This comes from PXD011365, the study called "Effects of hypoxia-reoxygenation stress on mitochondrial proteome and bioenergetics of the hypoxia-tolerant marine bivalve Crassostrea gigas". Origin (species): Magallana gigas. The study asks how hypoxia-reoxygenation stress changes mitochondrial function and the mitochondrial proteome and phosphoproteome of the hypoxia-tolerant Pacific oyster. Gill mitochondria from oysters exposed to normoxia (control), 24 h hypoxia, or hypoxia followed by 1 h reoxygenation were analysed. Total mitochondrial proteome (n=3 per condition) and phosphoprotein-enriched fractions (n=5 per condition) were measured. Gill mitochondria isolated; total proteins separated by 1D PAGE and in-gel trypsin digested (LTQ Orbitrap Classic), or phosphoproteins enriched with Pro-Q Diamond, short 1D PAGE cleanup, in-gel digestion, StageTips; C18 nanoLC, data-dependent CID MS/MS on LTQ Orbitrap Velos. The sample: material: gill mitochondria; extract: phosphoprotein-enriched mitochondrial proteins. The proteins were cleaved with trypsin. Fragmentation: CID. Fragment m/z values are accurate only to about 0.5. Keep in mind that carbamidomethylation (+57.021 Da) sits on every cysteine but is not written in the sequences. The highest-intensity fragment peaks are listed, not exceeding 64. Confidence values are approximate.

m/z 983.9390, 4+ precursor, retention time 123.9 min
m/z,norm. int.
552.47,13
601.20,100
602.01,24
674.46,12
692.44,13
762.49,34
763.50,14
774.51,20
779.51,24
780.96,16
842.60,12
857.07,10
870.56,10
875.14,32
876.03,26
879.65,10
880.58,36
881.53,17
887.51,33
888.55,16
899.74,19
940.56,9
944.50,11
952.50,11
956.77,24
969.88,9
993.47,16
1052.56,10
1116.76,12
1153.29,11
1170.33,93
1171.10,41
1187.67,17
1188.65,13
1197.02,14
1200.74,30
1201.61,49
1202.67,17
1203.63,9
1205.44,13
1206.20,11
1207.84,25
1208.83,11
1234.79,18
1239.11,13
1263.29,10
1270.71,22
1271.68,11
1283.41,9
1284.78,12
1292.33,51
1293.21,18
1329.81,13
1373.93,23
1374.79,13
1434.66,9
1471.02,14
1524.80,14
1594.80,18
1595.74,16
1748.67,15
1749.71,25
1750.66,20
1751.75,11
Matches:
- QQLAEGFLGN[+0.9840]GAYDEPSNENNCPGVNYLTSQCSVAK (65%)
Explained peaks:
ion	m/z
y6-H2O	674.46
y6	692.44
y14++	762.49
b7	774.51
y7	779.51
y15++	842.60
b8-NH3	870.56
y8	880.58
y8 isotope	881.53
b8	887.51
b8 isotope	888.55
y16++	899.74
b9	944.50
y17++	956.77
y9	993.47
b21-H2O++ or b11	1116.76
y21++	1170.33
b12	1187.67
b12 isotope	1188.65
b22++	1205.44
y22++	1234.79
y11	1270.71
y11 isotope	1271.68
y23++	1292.33
y24++	1373.93
b27++	1471.02
b15	1594.80
b15 isotope	1595.74